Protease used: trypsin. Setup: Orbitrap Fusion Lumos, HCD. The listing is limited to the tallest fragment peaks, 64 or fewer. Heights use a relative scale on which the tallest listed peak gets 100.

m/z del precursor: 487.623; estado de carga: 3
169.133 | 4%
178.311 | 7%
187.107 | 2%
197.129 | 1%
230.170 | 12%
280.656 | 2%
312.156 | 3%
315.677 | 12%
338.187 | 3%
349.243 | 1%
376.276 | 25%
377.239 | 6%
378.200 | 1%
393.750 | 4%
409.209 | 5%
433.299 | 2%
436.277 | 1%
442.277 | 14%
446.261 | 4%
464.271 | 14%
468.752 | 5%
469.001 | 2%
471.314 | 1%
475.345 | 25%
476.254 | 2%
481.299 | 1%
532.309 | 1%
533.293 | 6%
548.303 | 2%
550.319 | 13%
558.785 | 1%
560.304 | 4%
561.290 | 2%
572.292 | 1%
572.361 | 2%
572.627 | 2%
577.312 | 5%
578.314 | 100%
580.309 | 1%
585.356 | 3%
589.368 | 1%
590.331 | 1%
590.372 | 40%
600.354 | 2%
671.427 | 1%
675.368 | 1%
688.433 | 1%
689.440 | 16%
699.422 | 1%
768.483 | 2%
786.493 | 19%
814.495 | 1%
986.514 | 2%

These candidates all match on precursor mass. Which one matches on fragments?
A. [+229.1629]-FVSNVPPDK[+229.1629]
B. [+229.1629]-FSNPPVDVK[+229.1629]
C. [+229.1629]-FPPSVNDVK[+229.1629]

B, sequence [+229.1629]-FSNPPVDVK[+229.1629]. Ion matches (b and y): 2 for A, 12 for B and 5 for C.

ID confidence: near certain, 99%
Fragment ions:
169.133 internal-PV-CO
197.129 internal-PV
230.170 cleaved tag
312.156 internal-PVD
349.243 a1
376.276 y1
377.239 b1
393.750 y5++
409.209 internal-PPVD
436.277 a2
442.277 y6++
446.261 b2-H2O
464.271 b2
475.345 y2
550.319 a3
560.304 b3-H2O
561.290 b3-NH3
572.361 y3-H2O
578.314 b3
590.372 y3
671.427 y4-H2O
675.368 b4
689.440 y4
768.483 y5-H2O
786.493 y5
986.514 b7